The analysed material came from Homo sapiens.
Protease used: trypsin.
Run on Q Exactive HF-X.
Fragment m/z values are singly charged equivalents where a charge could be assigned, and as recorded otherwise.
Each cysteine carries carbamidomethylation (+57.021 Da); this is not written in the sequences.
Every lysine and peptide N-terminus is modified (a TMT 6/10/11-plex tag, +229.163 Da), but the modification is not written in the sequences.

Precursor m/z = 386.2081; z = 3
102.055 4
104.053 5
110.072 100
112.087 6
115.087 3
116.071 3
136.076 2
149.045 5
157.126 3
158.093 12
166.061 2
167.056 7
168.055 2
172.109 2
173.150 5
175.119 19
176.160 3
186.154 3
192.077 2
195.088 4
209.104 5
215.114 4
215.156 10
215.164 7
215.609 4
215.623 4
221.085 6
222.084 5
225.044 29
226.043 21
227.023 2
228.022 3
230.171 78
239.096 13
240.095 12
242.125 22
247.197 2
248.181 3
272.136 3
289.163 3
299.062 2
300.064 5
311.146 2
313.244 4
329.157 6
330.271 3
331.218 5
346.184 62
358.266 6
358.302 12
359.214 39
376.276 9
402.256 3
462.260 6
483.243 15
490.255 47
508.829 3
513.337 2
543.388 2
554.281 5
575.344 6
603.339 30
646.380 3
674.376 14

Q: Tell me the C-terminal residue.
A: The residue is arginine (R).

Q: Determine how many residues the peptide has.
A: Residue count: 9.

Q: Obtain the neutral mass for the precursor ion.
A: 1155.602 Da, i.e. (m/z − 1.00728) × 3.

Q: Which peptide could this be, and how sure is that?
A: EMLAHGGGR
Match confidence: 0.99
Next best: nothing close

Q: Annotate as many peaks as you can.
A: 175.119 y1, 289.163 y3, 346.184 y4, 483.243 y5, 242.125 y5 2+, 554.281 y6, 359.214 b1, 490.255 b2, 603.339 b3, 674.376 b4, 158.093 y1-NH3, 215.114 y2-NH3, 272.136 y3-NH3, 329.157 y4-NH3, 331.218 a1, 462.260 a2, 575.344 a3, 646.380 a4, 195.088 int. HG, 209.104 int. AH, 102.055 Imm-E, 104.053 Imm-M, 110.072 Imm-H, 112.087 Imm-R-NH3, 230.171 whole tag

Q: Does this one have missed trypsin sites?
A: Zero missed sites.